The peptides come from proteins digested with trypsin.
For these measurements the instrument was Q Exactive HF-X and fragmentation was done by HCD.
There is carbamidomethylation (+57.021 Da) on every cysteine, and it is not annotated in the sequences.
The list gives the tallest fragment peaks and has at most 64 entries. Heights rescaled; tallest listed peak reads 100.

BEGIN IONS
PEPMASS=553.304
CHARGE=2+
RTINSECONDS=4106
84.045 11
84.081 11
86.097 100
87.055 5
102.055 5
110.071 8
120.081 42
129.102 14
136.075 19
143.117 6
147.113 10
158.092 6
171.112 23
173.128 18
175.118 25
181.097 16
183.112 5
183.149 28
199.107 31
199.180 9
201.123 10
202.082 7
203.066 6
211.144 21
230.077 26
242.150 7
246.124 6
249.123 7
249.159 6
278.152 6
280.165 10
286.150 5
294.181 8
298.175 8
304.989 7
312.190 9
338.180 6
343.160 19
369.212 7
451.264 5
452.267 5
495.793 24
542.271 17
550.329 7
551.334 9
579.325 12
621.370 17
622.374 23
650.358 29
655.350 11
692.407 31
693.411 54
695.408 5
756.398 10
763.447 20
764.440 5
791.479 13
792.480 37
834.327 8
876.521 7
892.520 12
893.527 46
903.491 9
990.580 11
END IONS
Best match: NDLLAYIQR
Assignment confidence: almost certain, 98%
Lower-ranked matches: none
Modified residues: none; Elemental formula: C49H80N14O15; Explained intensity: 29%; Order not shown by the fragments: N1-D2, Y6-Q8
Matched peaks: 175.118 -> y1; 579.325 -> y4; 650.358 -> y5; 763.447 -> y6; 876.521 -> y7; 230.077 -> b2; 343.160 -> b3; 158.092 -> y1-NH3; 286.150 -> y2-NH3; 87.055 -> a1; 202.082 -> a2; 84.045 -> imm Q-NH3; 86.097 -> imm L/I; 136.075 -> imm Y
Likely also present: LPTVAAVIYR (2+, m/z 551.83): 211.144 -> b2; 312.190 -> b3; 338.180 -> y2; 451.264 -> y3; 550.329 -> y4; 621.370 -> y5; 692.407 -> y6; 791.479 -> y7; 892.520 -> y8